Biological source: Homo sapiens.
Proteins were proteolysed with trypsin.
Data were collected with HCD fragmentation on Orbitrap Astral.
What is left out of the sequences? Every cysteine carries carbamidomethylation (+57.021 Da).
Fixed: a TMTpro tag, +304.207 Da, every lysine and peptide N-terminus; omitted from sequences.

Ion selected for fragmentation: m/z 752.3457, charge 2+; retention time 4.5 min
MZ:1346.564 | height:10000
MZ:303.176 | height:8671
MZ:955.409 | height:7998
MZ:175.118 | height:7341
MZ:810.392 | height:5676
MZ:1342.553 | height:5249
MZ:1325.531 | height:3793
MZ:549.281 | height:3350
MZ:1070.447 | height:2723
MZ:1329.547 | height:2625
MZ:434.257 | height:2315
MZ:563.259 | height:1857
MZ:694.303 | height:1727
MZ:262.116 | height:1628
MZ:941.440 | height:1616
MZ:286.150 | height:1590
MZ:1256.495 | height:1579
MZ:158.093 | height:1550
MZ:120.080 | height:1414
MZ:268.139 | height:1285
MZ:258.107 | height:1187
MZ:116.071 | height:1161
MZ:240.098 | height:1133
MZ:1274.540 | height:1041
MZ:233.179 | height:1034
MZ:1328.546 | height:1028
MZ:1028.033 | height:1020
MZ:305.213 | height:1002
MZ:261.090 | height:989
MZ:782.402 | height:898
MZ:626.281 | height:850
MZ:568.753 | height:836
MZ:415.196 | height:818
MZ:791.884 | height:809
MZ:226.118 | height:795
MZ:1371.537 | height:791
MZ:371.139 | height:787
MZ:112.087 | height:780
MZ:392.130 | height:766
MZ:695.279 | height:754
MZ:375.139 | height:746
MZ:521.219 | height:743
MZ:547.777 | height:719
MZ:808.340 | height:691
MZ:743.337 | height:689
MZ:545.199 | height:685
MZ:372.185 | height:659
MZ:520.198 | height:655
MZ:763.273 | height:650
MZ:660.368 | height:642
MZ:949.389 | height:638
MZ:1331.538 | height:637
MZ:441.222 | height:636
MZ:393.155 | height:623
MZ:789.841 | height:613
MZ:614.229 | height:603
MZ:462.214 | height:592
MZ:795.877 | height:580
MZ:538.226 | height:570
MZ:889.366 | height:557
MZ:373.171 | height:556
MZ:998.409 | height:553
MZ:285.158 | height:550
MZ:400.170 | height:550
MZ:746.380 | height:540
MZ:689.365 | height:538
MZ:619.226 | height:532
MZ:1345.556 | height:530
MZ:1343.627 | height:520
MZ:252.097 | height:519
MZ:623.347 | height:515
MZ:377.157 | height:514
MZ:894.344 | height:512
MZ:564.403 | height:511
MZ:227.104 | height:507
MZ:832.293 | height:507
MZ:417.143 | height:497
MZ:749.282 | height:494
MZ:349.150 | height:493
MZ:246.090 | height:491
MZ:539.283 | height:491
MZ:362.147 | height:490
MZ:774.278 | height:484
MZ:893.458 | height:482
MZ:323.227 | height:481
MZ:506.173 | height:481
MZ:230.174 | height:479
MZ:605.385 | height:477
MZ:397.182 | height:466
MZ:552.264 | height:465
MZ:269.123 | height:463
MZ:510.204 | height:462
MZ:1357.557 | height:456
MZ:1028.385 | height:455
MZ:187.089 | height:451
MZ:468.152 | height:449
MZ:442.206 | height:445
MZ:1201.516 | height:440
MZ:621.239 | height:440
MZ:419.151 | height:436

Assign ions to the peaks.
175.118: y1 +R
303.176: y2 +Q
563.259: y4 +ME
694.303: y5 +M
808.340: y6 +N
955.409: y7 +F
1070.447: y8 +D
434.257: b1 +Q[Deamidated]
549.281: b2 +D
810.392: b4 +FN
941.440: b5 +M
1201.516: b7 +ME
158.093: y1-NH3
286.150: y2-NH3
415.196: y3-NH3
782.402: a4
743.337: prec-H2O++
240.098: internal EQ-H2O
246.090: internal NM
258.107: internal EQ
261.090: internal ME
262.116: internal FN
392.130: internal MME
393.155: internal FNM
506.173: internal NMME
112.087: immonium R-NH3
120.080: immonium F
305.213: intact tag

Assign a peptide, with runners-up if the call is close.
Q[Deamidated]DFNMMEQR
Assignment confidence: 0.99
Other contenders: none found

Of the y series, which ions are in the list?
y1, y2, y4, y5, y6, y7 and y8.

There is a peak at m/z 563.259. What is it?
m/z 563.259 is assigned as y4, that is, the last 4 residues (MEQR), charge 1+.

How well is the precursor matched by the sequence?
Computed m/z 752.3482, giving -3.3 ppm error.